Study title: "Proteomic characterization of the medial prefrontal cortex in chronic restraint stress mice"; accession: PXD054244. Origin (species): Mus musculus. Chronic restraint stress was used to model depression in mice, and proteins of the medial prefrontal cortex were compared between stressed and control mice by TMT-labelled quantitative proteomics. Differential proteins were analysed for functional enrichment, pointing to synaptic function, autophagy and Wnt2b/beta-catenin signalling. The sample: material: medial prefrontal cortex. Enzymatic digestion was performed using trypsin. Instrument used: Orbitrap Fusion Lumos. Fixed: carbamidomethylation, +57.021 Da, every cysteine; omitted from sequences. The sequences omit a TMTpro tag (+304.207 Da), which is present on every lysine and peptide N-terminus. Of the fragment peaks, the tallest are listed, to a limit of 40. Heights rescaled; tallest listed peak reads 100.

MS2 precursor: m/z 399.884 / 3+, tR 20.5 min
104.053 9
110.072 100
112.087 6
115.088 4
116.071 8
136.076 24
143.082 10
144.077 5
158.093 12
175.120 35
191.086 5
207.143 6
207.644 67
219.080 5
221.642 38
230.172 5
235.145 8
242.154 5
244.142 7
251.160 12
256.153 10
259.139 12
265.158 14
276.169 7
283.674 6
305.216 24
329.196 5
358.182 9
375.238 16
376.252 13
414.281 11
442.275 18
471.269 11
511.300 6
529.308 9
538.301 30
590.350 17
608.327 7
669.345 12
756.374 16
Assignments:
m/z 175.120: y1
m/z 276.169: y2
m/z 375.238: y3
m/z 538.301: y4
m/z 669.345: y5
m/z 756.374: y6
m/z 442.275: b1
m/z 221.642: b1++
m/z 529.308: b2
m/z 265.158: b2++
m/z 158.093: y1-NH3
m/z 259.139: y2-NH3
m/z 511.300: b2-H2O
m/z 256.153: b2-H2O++
m/z 414.281: a1
m/z 191.086: int(SM-CO)
m/z 219.080: int(SM)
m/z 104.053: imm. M
m/z 110.072: imm. H
m/z 112.087: imm. R-NH3
m/z 136.076: imm. Y
m/z 305.216: whole tag
Candidate peptides:
* HSMYVTR (confidence 99%)
Molecular formula: C46[13C]7H85N13[15N]2O14S
Monoisotopic mass: 1196.6297 Da
Intensity explained: 67%
Backbone bonds with an ion: 6 of 6
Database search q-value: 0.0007
From protein: Cyclin-dependent kinase-like 5 (Cdkl5, Q3UTQ8)
Species: Mus musculus
Neutral mass: 1196.630 Da
Order not shown by the fragments: none